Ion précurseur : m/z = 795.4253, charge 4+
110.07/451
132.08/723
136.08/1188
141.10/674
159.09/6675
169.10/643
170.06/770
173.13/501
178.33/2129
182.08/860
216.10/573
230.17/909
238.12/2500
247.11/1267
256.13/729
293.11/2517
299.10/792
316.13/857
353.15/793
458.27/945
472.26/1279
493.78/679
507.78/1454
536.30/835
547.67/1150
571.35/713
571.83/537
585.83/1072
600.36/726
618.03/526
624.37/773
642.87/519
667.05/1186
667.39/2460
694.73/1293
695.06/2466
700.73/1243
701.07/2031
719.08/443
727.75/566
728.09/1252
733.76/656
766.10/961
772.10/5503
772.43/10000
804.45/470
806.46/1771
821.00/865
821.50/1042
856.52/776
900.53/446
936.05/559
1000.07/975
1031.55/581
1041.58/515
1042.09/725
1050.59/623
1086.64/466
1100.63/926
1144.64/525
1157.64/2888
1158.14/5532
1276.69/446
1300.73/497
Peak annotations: 182.08 is y1, 806.46 is b5, 472.26 is b6++, 507.78 is b7++, 536.30 is b8++, 585.83 is b9++, 821.00 is b11++, 547.67 is b11+++, 856.52 is b12++, 571.35 is b12+++, 600.36 is b13+++, 1000.07 is b15++, 667.05 is b15+++, 1050.59 is b16++, 700.73 is b16+++, 733.76 is b17+++, 1157.64 is b18++, 772.10 is b18+++, 804.45 is b19+++, 293.11 is y2-H2O, 1041.58 is b16-H2O++, 1042.09 is b16-NH3++, 1276.69 is b21-NH3++, 141.10 is int(PA-CO), 169.10 is int(PA), 238.12 is int(PAS-H2O), 256.13 is int(PAS), 316.13 is int(WE), 110.07 is imm(H), 136.08 is imm(Y), 159.09 is imm(W), 230.17 is cleaved tag, 667.39 is b15+++ 13C, 701.07 is b16+++ 13C, 772.43 is b18+++ 13C, 821.50 is b11++ 13C, 1158.14 is b18++ 13C
Proposed peptides: {"YLK[TMT6plex]GDHAGVLK[TMT6plex]ASAETVDPASLWEY": "almost certain, 99%"}
Calculated monoisotopic mass: 3177.6752 Da; Precursor error: -1.0 ppm; Share of listed intensity explained: 74%; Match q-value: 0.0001; Protein: Fascin (FSCN1, Q16658); Taxon: Homo sapiens

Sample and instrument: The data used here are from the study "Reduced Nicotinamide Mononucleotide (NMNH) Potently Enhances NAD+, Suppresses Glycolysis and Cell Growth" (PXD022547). The sample was taken from Homo sapiens. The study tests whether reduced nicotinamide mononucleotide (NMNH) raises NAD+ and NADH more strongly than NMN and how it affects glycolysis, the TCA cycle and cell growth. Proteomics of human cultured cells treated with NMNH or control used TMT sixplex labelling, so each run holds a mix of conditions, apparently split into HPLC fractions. The proteins had been digested by trypsin. Run on Orbitrap Fusion Lumos, fragmented with HCD.